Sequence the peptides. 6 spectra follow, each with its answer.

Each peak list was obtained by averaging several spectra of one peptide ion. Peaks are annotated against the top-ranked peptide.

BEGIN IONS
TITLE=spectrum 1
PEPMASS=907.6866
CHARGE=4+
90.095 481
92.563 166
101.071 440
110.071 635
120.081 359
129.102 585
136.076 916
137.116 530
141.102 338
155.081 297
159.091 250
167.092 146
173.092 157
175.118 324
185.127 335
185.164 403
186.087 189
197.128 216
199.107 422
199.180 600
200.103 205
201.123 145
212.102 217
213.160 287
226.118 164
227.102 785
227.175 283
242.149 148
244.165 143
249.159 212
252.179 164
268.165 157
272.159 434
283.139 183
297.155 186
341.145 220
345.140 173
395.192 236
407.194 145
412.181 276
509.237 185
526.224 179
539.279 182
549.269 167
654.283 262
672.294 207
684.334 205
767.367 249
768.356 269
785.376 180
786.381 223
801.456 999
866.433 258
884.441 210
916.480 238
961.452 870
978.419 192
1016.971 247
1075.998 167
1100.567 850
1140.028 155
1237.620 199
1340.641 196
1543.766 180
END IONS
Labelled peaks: y1+ = 175.118, y7+ = 801.456, y8+ = 916.480, y10+ = 1100.567, y11+ = 1237.620, y12+ = 1340.641, y17++ = 961.452, y19++ = 1075.998, y21++ = 1140.028, b2+ = 200.103, b7+ = 672.294, b8+ = 785.376, b9+ = 884.441, y18-NH3++ = 1016.971, b3-H2O+ = 283.139, b4-NH3+ = 341.145, b5-NH3+ = 412.181, b6-H2O+ = 526.224, b7-H2O+ = 654.283, b8-H2O+ = 767.367, b8-NH3+ = 768.356, b9-H2O+ = 866.433, a1+ = 101.071, AT-H2O internal = 155.081, AT internal = 173.092, AL internal = 185.127, LV-CO internal = 185.164, NA internal = 186.087, VP internal = 197.128, PE-CO internal = 199.107, LV internal = 213.160, QP internal = 226.118, PE internal = 227.102, QL internal = 242.149, VPA internal = 268.165, QPA internal = 297.155, TGAD internal = 345.140, PAPE internal = 395.192, immonium H = 110.071, immonium F = 120.081
Possible peptides:
1. QATGADQLVPAPEAGATQPAEFHCHPSN(+0.98)TINALNR (0.85)
Theoretical neutral mass: 3626.7172 Da; Stretches of unproven order: Q1-A2, T3-Q7, P10-A14, G15-A16, T17-Q18, P19-H23, P26-S27, T29-N34

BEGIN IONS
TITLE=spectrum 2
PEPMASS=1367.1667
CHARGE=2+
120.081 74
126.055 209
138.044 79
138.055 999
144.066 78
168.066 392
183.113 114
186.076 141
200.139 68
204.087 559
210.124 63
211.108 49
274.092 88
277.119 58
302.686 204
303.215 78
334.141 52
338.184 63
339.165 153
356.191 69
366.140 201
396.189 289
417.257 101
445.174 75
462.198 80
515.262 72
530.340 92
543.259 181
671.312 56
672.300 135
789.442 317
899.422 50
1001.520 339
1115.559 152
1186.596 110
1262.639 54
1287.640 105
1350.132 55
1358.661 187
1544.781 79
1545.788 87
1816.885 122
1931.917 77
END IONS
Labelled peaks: y2+ = 303.215, y3+ = 417.257, y4+ = 530.340, y6+ = 789.442, y8+ = 1001.520, y9+ = 1115.559, y10+ = 1186.596, y11+ = 1287.640, y14+ = 1544.781, y17+ = 1816.885, y18+ = 1931.917, b3+ = 356.191, b2-H2O+ = 210.124, b2-NH3+ = 211.108, b3-H2O+ = 338.184, b3-NH3+ = 339.165, b4-NH3+ = 396.189, b5-NH3+ = 543.259, b6-H2O+ = 671.312, b6-NH3+ = 672.300, b8-H2O+ = 899.422, a2+ = 200.139, parent-NH3++ = 1358.661, FE internal = 277.119, GFE internal = 334.141, QGFE internal = 462.198, immonium F = 120.081, y14+ isotope = 1545.788
Possible peptides:
1. QVQGFEIN(+0.98)GNTGSLTANPDC(+57.02)VINRK (0.98)
Theoretical neutral mass: 2732.3188 Da; Stretches of unproven order: Q1-Q3, G4-I7, G9-T11, G12-L14, P18-D19, C20-V21, R24-K25

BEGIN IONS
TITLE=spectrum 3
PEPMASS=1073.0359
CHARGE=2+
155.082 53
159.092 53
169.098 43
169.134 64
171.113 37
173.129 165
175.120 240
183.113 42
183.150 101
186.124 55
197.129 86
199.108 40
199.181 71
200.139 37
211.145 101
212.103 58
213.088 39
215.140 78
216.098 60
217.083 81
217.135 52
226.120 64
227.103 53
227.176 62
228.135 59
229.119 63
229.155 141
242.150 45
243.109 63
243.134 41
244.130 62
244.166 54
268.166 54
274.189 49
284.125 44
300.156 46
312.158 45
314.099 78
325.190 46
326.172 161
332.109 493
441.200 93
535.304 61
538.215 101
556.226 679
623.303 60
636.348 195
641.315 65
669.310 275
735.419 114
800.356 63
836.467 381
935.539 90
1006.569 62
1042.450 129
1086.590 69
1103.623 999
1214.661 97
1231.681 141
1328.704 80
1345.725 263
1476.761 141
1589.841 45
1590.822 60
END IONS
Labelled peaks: y1+ = 175.120, y2+ = 274.189, y4+ = 535.304, y5+ = 636.348, y6+ = 735.419, y7+ = 836.467, y8+ = 935.539, y9+ = 1006.569, y10+ = 1103.623, y11+ = 1231.681, y12+ = 1345.725, y13+ = 1476.761, y14+ = 1589.841, b3+ = 326.172, b4+ = 441.200, b5+ = 556.226, b6+ = 669.310, b7+ = 800.356, b9+ = 1042.450, y10-NH3+ = 1086.590, y11-NH3+ = 1214.661, y12-NH3+ = 1328.704, b5-H2O+ = 538.215, a2+ = 197.129, a6+ = 641.315, PA internal = 169.098, AV internal = 171.113, IT internal = 215.140, TN internal = 216.098, TD internal = 217.083, QP internal = 226.120, DL internal = 229.119, NQ internal = 243.109, PAV internal = 268.166, TDD-H2O internal = 314.099, TDD internal = 332.109, y14+ isotope = 1590.822
Possible peptides:
1. Q(-17.03)ITDDLMNQPAVTVTNFVR (0.99)
Theoretical neutral mass: 2144.0572 Da; Stretches of unproven order: Q1-T3, N16-F17

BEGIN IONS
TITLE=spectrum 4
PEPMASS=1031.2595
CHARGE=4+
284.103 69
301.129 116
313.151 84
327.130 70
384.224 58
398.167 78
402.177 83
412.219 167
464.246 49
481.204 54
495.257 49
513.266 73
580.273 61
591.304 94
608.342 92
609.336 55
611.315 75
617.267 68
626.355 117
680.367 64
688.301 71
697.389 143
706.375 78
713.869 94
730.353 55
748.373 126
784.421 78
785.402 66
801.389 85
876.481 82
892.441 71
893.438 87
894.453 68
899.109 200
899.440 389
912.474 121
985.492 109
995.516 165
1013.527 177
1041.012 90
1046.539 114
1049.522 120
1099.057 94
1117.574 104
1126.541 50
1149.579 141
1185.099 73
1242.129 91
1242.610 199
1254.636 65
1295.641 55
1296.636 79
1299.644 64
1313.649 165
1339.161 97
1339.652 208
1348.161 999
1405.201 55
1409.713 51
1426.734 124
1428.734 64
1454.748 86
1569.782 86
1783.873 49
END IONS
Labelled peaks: y4+ = 464.246, y5+ = 611.315, y6+ = 748.373, y9+ = 1046.539, y10+ = 1117.574, y11+ = 1254.636, y13+ = 1454.748, y14+ = 1569.782, y16+ = 1783.873, y16++ = 892.441, y18++ = 985.492, y19++ = 1049.522, y20++ = 1099.057, y21++ = 1149.579, y22++ = 1185.099, y23++ = 1242.610, y25+++ = 899.440, y26++ = 1405.201, b3+ = 313.151, b4+ = 412.219, b5+ = 513.266, b6+ = 626.355, b7+ = 697.389, b8+ = 784.421, b10+ = 912.474, b11+ = 1013.527, b13+ = 1313.649, b14+ = 1426.734, y19-NH3++ = 1041.012, y25-H2O++ = 1339.652, b6-H2O+ = 608.342, b7-NH3+ = 680.367, b11-H2O+ = 995.516, b13-H2O+ = 1295.641, b14-NH3+ = 1409.713, a4+ = 384.224, WN internal = 301.129, TWN internal = 402.177, b6-H2O+ isotope = 609.336, b13-H2O+ isotope = 1296.636
Possible peptides:
1. PTNVTLASGATWNIPDN(+0.98)ATVQSVVDDLSHAGQIHFTSTR (0.99)
Theoretical neutral mass: 4121.0090 Da; Stretches of unproven order: P1-N3, G9-A10, W12-N13, P15-D16, S22-V23, V24-D25, L27-S28, G31-I33, T36-R39

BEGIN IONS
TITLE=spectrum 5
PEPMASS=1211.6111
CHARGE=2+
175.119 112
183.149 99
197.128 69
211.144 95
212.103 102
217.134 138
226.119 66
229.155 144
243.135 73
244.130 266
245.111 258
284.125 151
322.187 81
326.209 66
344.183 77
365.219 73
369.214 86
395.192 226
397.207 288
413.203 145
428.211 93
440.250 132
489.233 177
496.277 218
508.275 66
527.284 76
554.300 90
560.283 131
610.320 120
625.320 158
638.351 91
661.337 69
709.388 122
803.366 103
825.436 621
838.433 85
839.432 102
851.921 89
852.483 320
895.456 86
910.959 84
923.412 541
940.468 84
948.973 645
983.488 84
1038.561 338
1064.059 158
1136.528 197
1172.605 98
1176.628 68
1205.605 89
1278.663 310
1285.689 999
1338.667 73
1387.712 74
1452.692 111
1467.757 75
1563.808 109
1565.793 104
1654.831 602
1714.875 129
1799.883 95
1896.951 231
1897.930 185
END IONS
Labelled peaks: y1+ = 175.119, y2+ = 322.187, y13+ = 1452.692, y15++ = 851.921, y16+ = 1799.883, y17+ = 1896.951, y17++ = 948.973, b4+ = 413.203, y17-NH3++ = 940.468, b4-H2O+ = 395.192, b5-H2O+ = 508.275, b8-H2O+ = 839.432, PPHLD internal = 560.283, PPHLDT internal = 661.337, y17+ isotope = 1897.930
Possible peptides:
1. Q(-17.03)SITLPPHLDTGSSNFALHTFR (0.90)
Theoretical neutral mass: 2421.2077 Da; Stretches of unproven order: Q1-T4, H8-L9, D10-T20

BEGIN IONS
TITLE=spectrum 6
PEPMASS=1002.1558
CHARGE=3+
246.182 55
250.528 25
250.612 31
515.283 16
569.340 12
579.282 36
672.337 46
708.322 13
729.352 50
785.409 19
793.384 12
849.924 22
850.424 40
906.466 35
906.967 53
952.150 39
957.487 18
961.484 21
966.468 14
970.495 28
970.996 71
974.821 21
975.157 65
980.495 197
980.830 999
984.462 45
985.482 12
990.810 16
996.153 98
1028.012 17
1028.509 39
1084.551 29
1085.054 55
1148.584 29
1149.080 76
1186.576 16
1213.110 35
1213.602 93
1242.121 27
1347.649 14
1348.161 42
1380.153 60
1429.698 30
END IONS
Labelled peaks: y2+ = 246.182, y5+ = 579.282, y6+ = 708.322, b5+ = 569.340, b7+ = 785.409, b11+ = 1186.576, b13++ = 729.352, b14++ = 793.384, b15++ = 849.924, b16++ = 906.466, b17++ = 970.996, b18++ = 1028.509, b19++ = 1085.054, b20++ = 1149.080, b21++ = 1213.602, b22++ = 1242.121, b24++ = 1380.153, b25++ = 1429.698, y5-CH4SO+ = 515.283, parent-CH4SO+++ = 980.830, parent-H2O+++ = 996.153, b15++ isotope = 850.424, b16++ isotope = 906.967
Possible peptides:
1. RAVIESENSAERDQLLEN(+0.98)LQEGM(+15.99)EVK (0.99)
Theoretical neutral mass: 3003.4455 Da; Stretches of unproven order: R1-E5, S6-E7, N8-E11, R12-D13, M23-E24

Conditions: The sample originates from Escherichia coli. Which fragmentation method? HCD.